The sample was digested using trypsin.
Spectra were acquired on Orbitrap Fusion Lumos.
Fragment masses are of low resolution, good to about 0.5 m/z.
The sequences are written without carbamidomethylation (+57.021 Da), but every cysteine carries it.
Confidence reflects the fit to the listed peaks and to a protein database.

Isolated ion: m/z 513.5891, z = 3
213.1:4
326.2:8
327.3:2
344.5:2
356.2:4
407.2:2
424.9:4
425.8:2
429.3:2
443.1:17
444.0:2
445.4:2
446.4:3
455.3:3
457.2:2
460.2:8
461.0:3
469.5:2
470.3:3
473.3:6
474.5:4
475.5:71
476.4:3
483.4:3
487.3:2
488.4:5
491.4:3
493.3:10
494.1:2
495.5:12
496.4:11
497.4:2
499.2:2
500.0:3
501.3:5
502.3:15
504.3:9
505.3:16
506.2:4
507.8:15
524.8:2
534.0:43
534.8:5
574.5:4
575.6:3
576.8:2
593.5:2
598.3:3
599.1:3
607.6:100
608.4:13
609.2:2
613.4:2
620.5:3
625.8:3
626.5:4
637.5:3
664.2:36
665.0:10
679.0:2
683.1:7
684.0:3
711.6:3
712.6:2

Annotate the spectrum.
b2: 213.1
b3: 326.2
y11 3+: 443.1
b4: 473.3
y12 3+: 475.5
prec-H2O 3+: 507.8
y9 2+: 534.0
y5: 574.5
y10 2+: 607.6
b5: 620.5
y11 2+: 664.2

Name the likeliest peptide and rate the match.
1) DPIFFAHHGNIDR	firm

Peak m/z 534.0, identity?
That's y9 2+ at m/z 534.0, in other words the last 9 residues (FAHHGNIDR), charge 2+.

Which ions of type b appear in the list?
b2, b3, b4 and b5.

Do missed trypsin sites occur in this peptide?
No missed sites.